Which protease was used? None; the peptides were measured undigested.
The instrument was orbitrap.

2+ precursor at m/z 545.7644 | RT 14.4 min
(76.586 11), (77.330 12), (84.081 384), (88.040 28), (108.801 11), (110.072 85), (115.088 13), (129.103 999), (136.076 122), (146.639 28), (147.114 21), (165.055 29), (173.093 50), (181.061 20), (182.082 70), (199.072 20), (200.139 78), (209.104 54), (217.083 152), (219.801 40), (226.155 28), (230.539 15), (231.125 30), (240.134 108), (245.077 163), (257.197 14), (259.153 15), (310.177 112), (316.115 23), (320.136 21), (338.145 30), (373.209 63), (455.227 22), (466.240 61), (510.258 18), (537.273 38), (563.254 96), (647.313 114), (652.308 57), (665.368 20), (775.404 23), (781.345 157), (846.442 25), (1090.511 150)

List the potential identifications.
DEAKHAEKY
Match confidence: near certain, 99%

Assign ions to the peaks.
immonium K-NH3 at 84.081 | b2 at 245.077 | b7 at 781.345 | a2 at 217.083 | prec at 1090.511 | immonium Y at 136.076 | y5 at 647.313 | y2 at 310.177 | b5-H2O at 563.254 | immonium H at 110.072 | y1 at 182.082 | EAKH internal at 466.240 | b6 at 652.308 | HAE internal at 338.145 | a1 at 88.040 | y7 at 846.442 | y6 at 775.404 | b3 at 316.115 | b8²⁺ at 455.227 | HAE-H2O internal at 320.136 | y4 at 510.258

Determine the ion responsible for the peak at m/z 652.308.
m/z: 652.308 | Ion: b6 | Description: the first 6 residues (DEAKHA), charge 1+

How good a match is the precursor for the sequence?
Error +4.7 ppm vs. calculated m/z 545.7618.